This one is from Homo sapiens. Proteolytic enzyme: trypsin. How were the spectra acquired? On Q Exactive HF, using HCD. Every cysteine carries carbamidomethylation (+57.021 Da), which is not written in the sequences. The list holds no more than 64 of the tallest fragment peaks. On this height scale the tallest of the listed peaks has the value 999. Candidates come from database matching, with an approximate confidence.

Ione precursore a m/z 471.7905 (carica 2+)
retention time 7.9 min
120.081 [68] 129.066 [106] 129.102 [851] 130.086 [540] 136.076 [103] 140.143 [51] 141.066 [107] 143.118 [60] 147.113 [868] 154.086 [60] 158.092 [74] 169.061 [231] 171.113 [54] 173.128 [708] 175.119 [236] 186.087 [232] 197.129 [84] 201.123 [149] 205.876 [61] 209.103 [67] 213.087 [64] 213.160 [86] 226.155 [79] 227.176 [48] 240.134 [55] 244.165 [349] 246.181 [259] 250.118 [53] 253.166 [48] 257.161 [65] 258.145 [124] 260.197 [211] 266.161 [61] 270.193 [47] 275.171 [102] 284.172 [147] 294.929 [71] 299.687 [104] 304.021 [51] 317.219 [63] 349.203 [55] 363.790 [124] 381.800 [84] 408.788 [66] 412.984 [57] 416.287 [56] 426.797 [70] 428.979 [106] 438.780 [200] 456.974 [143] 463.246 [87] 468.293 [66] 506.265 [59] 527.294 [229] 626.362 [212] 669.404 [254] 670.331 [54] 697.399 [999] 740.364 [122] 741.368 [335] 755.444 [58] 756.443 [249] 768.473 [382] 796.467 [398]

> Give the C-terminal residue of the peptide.
Lysine, written K.

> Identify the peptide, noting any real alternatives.
1. LRQEVAVK [high]

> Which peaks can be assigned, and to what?
147.113 y1, 246.181 y2, 317.219 y3, 416.287 y4, 270.193 b2, 527.294 b4, 626.362 b5, 697.399 b6, 349.203 b6^2, 796.467 b7, 129.102 y1-H2O, 130.086 y1-NH3, 253.166 b2-NH3, 669.404 a6, 768.473 a7

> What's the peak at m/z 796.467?
m/z 796.467 corresponds to b7, i.e. the first 7 residues (LRQEVAV), charge 1+.

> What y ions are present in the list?
y1, y2, y3 and y4.

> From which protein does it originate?
Kinesin-like protein KIF13B (KIF13B, Q9NQT8), residues 1359 to 1366.

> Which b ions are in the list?
b2, b4, b5, b6 and b7.